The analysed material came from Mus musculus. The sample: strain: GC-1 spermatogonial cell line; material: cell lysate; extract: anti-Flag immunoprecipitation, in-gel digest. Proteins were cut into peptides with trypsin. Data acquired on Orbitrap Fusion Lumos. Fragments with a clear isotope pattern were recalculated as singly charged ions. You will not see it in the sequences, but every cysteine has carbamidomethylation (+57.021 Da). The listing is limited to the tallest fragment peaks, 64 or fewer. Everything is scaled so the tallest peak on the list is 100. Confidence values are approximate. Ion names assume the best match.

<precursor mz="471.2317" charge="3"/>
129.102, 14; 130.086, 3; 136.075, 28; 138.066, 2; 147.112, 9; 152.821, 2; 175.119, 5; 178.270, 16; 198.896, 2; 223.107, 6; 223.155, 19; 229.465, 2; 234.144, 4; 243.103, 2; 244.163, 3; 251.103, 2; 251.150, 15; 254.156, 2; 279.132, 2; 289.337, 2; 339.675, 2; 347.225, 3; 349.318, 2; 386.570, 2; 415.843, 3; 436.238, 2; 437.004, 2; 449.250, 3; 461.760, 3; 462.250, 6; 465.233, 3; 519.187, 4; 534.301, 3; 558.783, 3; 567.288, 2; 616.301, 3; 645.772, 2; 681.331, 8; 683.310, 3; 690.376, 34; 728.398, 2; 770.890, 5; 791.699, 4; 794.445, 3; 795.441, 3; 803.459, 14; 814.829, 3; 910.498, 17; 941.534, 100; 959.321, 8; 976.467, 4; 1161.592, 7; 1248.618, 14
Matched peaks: 147.112 y1 +K, 234.144 y2 +S, 347.225 y3 +L, 690.376 y6 +NTQ, 976.467 y9 +DGN, 1161.592 y11 +GK, 1248.618 y12 +S, 251.103 b2 +YS, 129.102 y1-H2O, 130.086 y1-NH3, 616.301 y12-NH3 2+, 223.107 a2, 465.233 parent-H2O 3+, 136.075 imm Y
Proposed sequence: YSGKDGNNTQLSK
Confidence: 99%
Precursor error: -0.5 ppm
Matched intensity: 32%
Bonds covered: 7 of 12
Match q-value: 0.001
From protein: Protein S100-A11 (S100a11, P50543)
Measured neutral mass: 1410.673 Da